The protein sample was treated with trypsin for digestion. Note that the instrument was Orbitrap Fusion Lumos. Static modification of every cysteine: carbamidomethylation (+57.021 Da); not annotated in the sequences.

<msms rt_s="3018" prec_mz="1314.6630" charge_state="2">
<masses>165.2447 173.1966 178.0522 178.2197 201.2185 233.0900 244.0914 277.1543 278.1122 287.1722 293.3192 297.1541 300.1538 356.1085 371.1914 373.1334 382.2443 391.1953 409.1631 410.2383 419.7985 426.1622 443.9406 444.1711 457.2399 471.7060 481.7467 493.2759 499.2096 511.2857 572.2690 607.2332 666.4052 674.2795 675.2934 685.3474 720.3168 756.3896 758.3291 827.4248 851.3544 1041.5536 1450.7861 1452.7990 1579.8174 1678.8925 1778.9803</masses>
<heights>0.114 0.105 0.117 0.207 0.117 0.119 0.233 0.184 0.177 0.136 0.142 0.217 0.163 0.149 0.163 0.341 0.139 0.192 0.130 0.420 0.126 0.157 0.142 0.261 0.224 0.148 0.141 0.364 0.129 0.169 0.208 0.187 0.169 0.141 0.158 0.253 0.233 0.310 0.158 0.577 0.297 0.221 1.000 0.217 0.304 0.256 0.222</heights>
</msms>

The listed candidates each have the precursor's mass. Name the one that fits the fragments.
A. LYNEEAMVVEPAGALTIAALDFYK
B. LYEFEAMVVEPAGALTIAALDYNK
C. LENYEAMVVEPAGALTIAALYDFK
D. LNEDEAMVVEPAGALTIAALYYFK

Answer: A
How many b and y ions does each candidate match? 13 for A, 1 for B, 10 for C and 1 for D.

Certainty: confident
Labelled peaks:
244.09: int. NE
277.15: b2
278.11: int. YN
297.15: int. PAGA
300.15: int. ALD
371.19: int. AALD
373.13: int. NEE
391.20: b3
410.24: int. PAGAL
426.16: int. DFY
444.17: int. NEEA
457.24: y3
511.29: int. PAGALT
572.27: y4
685.35: y5
720.32: b6
756.39: y6
827.42: y7
851.35: b7
1041.55: y9
1450.79: y14
1579.82: y15
1678.89: y16